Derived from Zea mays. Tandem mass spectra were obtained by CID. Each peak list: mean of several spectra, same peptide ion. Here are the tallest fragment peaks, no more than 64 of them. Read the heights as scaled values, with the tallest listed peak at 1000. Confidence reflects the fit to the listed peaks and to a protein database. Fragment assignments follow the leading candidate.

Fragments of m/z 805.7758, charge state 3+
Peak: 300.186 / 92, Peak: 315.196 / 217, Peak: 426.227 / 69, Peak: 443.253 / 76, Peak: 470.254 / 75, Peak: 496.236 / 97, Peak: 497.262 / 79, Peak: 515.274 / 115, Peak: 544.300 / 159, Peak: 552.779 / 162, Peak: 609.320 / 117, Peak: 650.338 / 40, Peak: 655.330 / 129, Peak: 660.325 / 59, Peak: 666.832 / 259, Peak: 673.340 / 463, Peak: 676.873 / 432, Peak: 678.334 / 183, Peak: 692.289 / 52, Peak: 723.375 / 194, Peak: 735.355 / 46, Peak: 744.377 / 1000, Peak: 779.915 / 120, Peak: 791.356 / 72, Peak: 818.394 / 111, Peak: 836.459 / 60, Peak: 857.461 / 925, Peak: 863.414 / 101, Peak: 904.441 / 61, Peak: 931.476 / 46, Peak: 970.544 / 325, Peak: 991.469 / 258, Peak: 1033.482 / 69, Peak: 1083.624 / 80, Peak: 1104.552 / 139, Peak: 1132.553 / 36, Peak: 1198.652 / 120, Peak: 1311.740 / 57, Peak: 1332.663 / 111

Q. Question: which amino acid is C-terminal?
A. Lysine, written K.

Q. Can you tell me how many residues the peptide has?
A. Length: 22 residues.

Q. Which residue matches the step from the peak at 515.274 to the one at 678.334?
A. Subtraction gives 163.060, which matches the residue mass of tyrosine (Y) (163.063).

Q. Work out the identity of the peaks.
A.
744.377	y7
857.461	y8
673.340	y6
970.544	y9
991.469	b9
315.196	y3
678.334	b6
544.300	y5
1104.552	b10
655.330	y6-H2O
1198.652	y11
515.274	b5
1332.663	b12
863.414	b8
300.186	b3
1083.624	y10
497.262	b5-H2O
443.253	y4
470.254	int(QILD)
426.227	y4-NH3
660.325	b6-H2O
1311.740	y12
735.355	b7
650.338	a6

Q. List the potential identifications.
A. TVVSQYGQQILDLLLAETQPAK (very high)

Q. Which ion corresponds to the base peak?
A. m/z 744.377 represents y7, namely the last 7 residues (AETQPAK), charge 1+.